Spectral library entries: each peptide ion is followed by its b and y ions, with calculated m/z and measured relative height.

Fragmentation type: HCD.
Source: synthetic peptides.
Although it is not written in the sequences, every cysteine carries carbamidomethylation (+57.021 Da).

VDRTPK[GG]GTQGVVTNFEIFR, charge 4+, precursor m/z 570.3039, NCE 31
```
productMz: 175.119 y: 170 assignment: y1
productMz: 215.103 y: 30 assignment: b2
productMz: 218.139 y: 40 assignment: y3^2+
productMz: 285.156 y: 30 assignment: b5^2+
productMz: 322.187 y: 350 assignment: y2
productMz: 356.195 y: 100 assignment: y5^2+
productMz: 371.204 y: 90 assignment: b3
productMz: 406.225 y: 60 assignment: b6^2+
productMz: 413.216 y: 10 assignment: y6^2+
productMz: 418.558 y: 30 assignment: b11^3+
productMz: 434.735 y: 20 assignment: b7^2+
productMz: 435.271 y: 1000 assignment: y3
productMz: 463.740 y: 20 assignment: y7^2+
productMz: 472.251 y: 210 assignment: b4
productMz: 485.259 y: 70 assignment: b8^2+
productMz: 549.289 y: 120 assignment: b9^2+
productMz: 564.314 y: 880 assignment: y4
productMz: 569.304 y: 100 assignment: b5
productMz: 570.637 y: 20 assignment: y14^3+
productMz: 572.301 y: 30 assignment: b15^3+
productMz: 577.799 y: 320 assignment: b10^2+
productMz: 627.333 y: 580 assignment: b11^2+
productMz: 655.349 y: 50 assignment: y11^2+
productMz: 676.868 y: 330 assignment: b12^2+
productMz: 711.382 y: 490 assignment: y5
productMz: 727.392 y: 130 assignment: b13^2+
productMz: 784.413 y: 190 assignment: b14^2+
productMz: 811.442 y: 120 assignment: b6
productMz: 825.425 y: 260 assignment: y6
productMz: 857.947 y: 50 assignment: b15^2+
productMz: 868.464 y: 50 assignment: b7
productMz: 926.473 y: 250 assignment: y7
productMz: 969.511 y: 40 assignment: b8
productMz: 1025.542 y: 80 assignment: y8
productMz: 1097.570 y: 30 assignment: b9
productMz: 1154.591 y: 20 assignment: b10
productMz: 1253.660 y: 40 assignment: b11
```

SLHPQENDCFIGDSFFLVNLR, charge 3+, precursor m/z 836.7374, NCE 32
```
productMz: 175.119 y: 150 assignment: y1
productMz: 201.123 y: 20 assignment: b2
productMz: 288.203 y: 80 assignment: y2
productMz: 338.182 y: 110 assignment: b3
productMz: 402.246 y: 290 assignment: y3
productMz: 461.207 y: 150 assignment: b8^2+
productMz: 501.314 y: 370 assignment: y4
productMz: 541.222 y: 60 assignment: b9^2+
productMz: 563.294 y: 50 assignment: b5
productMz: 614.398 y: 370 assignment: y5
productMz: 614.756 y: 50 assignment: b10^2+
productMz: 671.298 y: 30 assignment: b11^2+
productMz: 692.336 y: 80 assignment: b6
productMz: 761.467 y: 650 assignment: y6
productMz: 800.838 y: 20 assignment: b14^2+
productMz: 806.379 y: 60 assignment: b7
productMz: 908.535 y: 270 assignment: y7
productMz: 921.406 y: 200 assignment: b8
productMz: 995.567 y: 310 assignment: y8
productMz: 1081.437 y: 350 assignment: b9
productMz: 1110.594 y: 200 assignment: y9
productMz: 1167.616 y: 1000 assignment: y10
productMz: 1228.505 y: 440 assignment: b10
productMz: 1280.700 y: 170 assignment: y11
productMz: 1341.589 y: 80 assignment: b11
productMz: 1398.611 y: 30 assignment: b12
productMz: 1427.768 y: 20 assignment: y12
```

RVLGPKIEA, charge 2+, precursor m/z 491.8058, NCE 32
```
productMz: 219.098 y: 80 assignment: y2
productMz: 256.177 y: 60 assignment: b2
productMz: 262.171 y: 20 assignment: b5^2+
productMz: 326.219 y: 210 assignment: b6^2+
productMz: 332.182 y: 50 assignment: y3
productMz: 369.261 y: 270 assignment: b3
productMz: 382.761 y: 580 assignment: b7^2+
productMz: 426.282 y: 790 assignment: b4
productMz: 447.282 y: 380 assignment: b8^2+
productMz: 460.277 y: 20 assignment: y4
productMz: 523.335 y: 120 assignment: b5
productMz: 557.329 y: 20 assignment: y5
productMz: 614.351 y: 20 assignment: y6
productMz: 651.430 y: 1000 assignment: b6
productMz: 764.514 y: 200 assignment: b7
```

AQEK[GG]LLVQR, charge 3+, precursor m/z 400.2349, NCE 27
```
productMz: 175.119 y: 100 assignment: y1
productMz: 200.103 y: 200 assignment: b2
productMz: 201.627 y: 40 assignment: y3^2+
productMz: 258.169 y: 30 assignment: y4^2+
productMz: 286.145 y: 80 assignment: b4^2+
productMz: 303.178 y: 340 assignment: y2
productMz: 329.146 y: 60 assignment: b3
productMz: 342.687 y: 20 assignment: b5^2+
productMz: 402.246 y: 1000 assignment: y3
productMz: 435.780 y: 30 assignment: y6^2+
productMz: 500.301 y: 20 assignment: y7^2+
productMz: 515.330 y: 560 assignment: y4
productMz: 571.283 y: 70 assignment: b4
productMz: 628.414 y: 160 assignment: y5
productMz: 684.367 y: 140 assignment: b5
productMz: 797.452 y: 30 assignment: b6
```

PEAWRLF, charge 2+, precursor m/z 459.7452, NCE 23
```
productMz: 166.086 y: 30 assignment: y1
productMz: 227.103 y: 430 assignment: b2
productMz: 279.170 y: 30 assignment: y2
productMz: 298.140 y: 90 assignment: b3
productMz: 320.664 y: 30 assignment: b5^2+
productMz: 377.206 y: 90 assignment: b6^2+
productMz: 435.271 y: 50 assignment: y3
productMz: 484.219 y: 20 assignment: b4
productMz: 621.351 y: 180 assignment: y4
productMz: 692.388 y: 1000 assignment: y5
productMz: 753.404 y: 20 assignment: b6
productMz: 821.430 y: 580 assignment: y6
```

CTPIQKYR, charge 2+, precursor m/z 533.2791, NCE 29
```
productMz: 175.119 y: 40 assignment: y1
productMz: 262.086 y: 220 assignment: b2
productMz: 338.182 y: 40 assignment: y2
productMz: 354.214 y: 10 assignment: y5^2+
productMz: 402.740 y: 680 assignment: y6^2+
productMz: 453.264 y: 60 assignment: y7^2+
productMz: 466.277 y: 60 assignment: y3
productMz: 594.336 y: 170 assignment: y4
productMz: 707.420 y: 60 assignment: y5
productMz: 804.473 y: 1000 assignment: y6
productMz: 905.520 y: 20 assignment: y7
```

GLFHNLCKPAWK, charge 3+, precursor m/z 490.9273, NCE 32
```
productMz: 147.113 y: 180 assignment: y1
productMz: 171.113 y: 130 assignment: b2
productMz: 251.145 y: 170 assignment: y4^2+
productMz: 318.181 y: 10 assignment: b3
productMz: 333.192 y: 340 assignment: y2
productMz: 341.687 y: 10 assignment: b6^2+
productMz: 395.207 y: 50 assignment: y6^2+
productMz: 404.229 y: 120 assignment: y3
productMz: 451.749 y: 20 assignment: y7^2+
productMz: 455.240 y: 70 assignment: b4
productMz: 501.282 y: 1000 assignment: y4
productMz: 508.771 y: 110 assignment: y8^2+
productMz: 569.283 y: 230 assignment: b5
productMz: 569.795 y: 50 assignment: b10^2+
productMz: 577.300 y: 550 assignment: y9^2+
productMz: 629.377 y: 140 assignment: y5
productMz: 650.835 y: 540 assignment: y10^2+
productMz: 682.367 y: 250 assignment: b6
productMz: 789.408 y: 160 assignment: y6
productMz: 842.398 y: 180 assignment: b7
productMz: 902.492 y: 110 assignment: y7
productMz: 970.493 y: 20 assignment: b8
productMz: 1016.535 y: 300 assignment: y8
```

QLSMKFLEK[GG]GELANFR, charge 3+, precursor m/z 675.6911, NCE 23
```
productMz: 175.119 y: 140 assignment: y1
productMz: 242.150 y: 230 assignment: b2
productMz: 322.187 y: 30 assignment: y2
productMz: 436.230 y: 120 assignment: y3
productMz: 507.267 y: 400 assignment: y4
productMz: 524.780 y: 290 assignment: y8^2+
productMz: 589.302 y: 130 assignment: y9^2+
productMz: 610.329 y: 160 assignment: b9^2+
productMz: 620.352 y: 380 assignment: y5
productMz: 645.844 y: 50 assignment: y10^2+
productMz: 703.361 y: 70 assignment: b11^2+
productMz: 719.378 y: 70 assignment: y11^2+
productMz: 749.394 y: 210 assignment: y6
productMz: 759.903 y: 60 assignment: b12^2+
productMz: 783.425 y: 140 assignment: y12^2+
productMz: 806.416 y: 590 assignment: y7
productMz: 848.470 y: 70 assignment: b7
productMz: 848.946 y: 120 assignment: y13^2+
productMz: 892.462 y: 1000 assignment: y14^2+
productMz: 949.004 y: 120 assignment: y15^2+
productMz: 977.512 y: 140 assignment: b8
productMz: 1048.553 y: 40 assignment: y8
```

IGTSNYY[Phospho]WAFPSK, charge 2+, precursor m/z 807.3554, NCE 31
```
productMz: 147.113 y: 90 assignment: y1
productMz: 171.113 y: 90 assignment: b2
productMz: 234.145 y: 130 assignment: y2
productMz: 272.160 y: 50 assignment: b3
productMz: 331.198 y: 1000 assignment: y3
productMz: 473.235 y: 20 assignment: b5
productMz: 478.266 y: 260 assignment: y4
productMz: 549.303 y: 120 assignment: y5
productMz: 571.241 y: 20 assignment: y8^2+
productMz: 628.263 y: 10 assignment: y9^2+
productMz: 636.299 y: 10 assignment: b6
productMz: 735.382 y: 150 assignment: y6
productMz: 879.328 y: 20 assignment: b7
productMz: 978.412 y: 230 assignment: y7
productMz: 1136.445 y: 30 assignment: b9
productMz: 1141.475 y: 150 assignment: y8
productMz: 1255.518 y: 100 assignment: y9
productMz: 1283.513 y: 20 assignment: b10
productMz: 1342.550 y: 80 assignment: y10
productMz: 1443.598 y: 10 assignment: y11
productMz: 1500.620 y: 30 assignment: y12
```